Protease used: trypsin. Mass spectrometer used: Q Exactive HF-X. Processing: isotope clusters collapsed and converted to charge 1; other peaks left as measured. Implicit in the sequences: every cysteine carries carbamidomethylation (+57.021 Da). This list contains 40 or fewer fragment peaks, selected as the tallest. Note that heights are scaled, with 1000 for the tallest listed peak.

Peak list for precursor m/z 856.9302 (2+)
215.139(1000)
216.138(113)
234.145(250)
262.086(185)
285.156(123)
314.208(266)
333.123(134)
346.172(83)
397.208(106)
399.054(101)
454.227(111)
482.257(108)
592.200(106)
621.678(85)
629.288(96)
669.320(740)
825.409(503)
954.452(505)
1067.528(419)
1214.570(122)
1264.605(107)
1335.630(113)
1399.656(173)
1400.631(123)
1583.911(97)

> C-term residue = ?
That is lysine (K).

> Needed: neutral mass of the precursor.
First m/z − 1.00728, then × 2: 1711.846 Da.

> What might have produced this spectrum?
1) TLVANM(ox)IEGVSQGYSK | firm, 99%

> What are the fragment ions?
215.139 (b2); 234.145 (y2); 262.086 (NM(ox) internal); 285.156 (VAN internal); 314.208 (b3); 333.123 (ANM(ox) internal); 397.208 (y3); 454.227 (y4); 482.257 (b5-NH3); 669.320 (y6); 825.409 (y8); 954.452 (y9); 1067.528 (y10); 1214.570 (y11); 1399.656 (y13)

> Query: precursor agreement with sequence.
Computed m/z 856.9298, giving +0.4 ppm error.

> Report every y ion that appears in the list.
y2, y3, y4, y6, y8, y9, y10, y11 and y13.

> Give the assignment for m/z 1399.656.
The peak at m/z 1399.656 comes from y13, that is, the last 13 residues (ANMIEGVSQGYSK), charge 1+.

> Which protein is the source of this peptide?
Large ribosomal subunit protein uL6 (rplF, B1XJJ3, Picosynechococcus sp.), residues 70 to 85.